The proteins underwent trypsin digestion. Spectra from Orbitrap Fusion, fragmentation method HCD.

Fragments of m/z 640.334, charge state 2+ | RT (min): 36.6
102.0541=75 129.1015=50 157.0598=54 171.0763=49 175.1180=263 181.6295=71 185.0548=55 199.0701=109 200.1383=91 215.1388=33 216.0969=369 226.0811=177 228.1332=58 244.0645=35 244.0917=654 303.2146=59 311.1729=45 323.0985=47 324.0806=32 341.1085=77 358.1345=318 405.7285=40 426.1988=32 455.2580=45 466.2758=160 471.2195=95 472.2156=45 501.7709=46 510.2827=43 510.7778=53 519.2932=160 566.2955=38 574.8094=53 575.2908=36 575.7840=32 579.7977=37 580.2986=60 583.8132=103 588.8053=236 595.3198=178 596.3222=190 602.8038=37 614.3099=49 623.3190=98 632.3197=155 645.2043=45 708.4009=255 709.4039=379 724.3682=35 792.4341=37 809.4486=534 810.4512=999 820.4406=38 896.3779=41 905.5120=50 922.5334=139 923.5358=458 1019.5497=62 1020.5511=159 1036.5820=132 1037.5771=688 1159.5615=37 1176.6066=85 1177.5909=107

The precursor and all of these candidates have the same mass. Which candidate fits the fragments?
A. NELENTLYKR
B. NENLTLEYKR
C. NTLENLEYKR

B, NENLTLEYKR.

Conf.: near certain
Peak labels: 102.05 is immonium E; 175.12 is y_1; 200.14 is internal-NL-CO; 215.14 is internal-LT; 216.10 is a_2; 226.08 is b_2-H2O; 228.13 is internal-NL; 244.09 is b_2; 303.21 is y_2; 341.11 is b_3-NH3; 358.13 is b_3; 466.28 is y_3; 471.22 is b_4; 510.28 is y_8-NH3 2+; 595.32 is y_4; 708.40 is y_5; 809.45 is y_6; 905.51 is y_7-NH3; 922.53 is y_7; 1019.55 is y_8-NH3; 1036.58 is y_8